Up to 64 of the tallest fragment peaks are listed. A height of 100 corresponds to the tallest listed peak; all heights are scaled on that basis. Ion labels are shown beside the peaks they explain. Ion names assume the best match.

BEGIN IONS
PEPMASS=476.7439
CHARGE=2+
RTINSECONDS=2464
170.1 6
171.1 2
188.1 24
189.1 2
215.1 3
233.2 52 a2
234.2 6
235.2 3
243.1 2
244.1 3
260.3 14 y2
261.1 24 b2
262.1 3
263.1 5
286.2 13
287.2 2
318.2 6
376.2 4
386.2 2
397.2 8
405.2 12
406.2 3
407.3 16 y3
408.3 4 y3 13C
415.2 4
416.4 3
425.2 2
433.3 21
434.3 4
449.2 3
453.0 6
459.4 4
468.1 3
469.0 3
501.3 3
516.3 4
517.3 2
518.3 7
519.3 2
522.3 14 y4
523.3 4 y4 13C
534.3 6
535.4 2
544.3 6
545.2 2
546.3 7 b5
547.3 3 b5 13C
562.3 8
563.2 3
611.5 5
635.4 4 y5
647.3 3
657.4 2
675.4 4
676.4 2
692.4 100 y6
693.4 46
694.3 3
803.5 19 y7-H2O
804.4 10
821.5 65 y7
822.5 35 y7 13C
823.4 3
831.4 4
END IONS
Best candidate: MEGLDFIK
Confidence: 0.99
Close rivals: none in contention
Chemical formula: C43H69N9O13S
Monoisotopic mass: 951.4736 Da
Mass error: -0.3 ppm
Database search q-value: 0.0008
Stretches of unproven order: I7-K8

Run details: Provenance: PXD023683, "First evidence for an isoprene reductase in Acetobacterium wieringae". The sample: organism: enrichment culture (Acetobacterium wieringae and Comamonas sp.); material: cells; medium: H2/bicarbonate minimal medium; treatment: no isoprene; time: 10 days. The peptides come from proteins digested with trypsin. These are HCD spectra acquired on Orbitrap Fusion Lumos. Fragment m/z values are accurate only to about 0.5.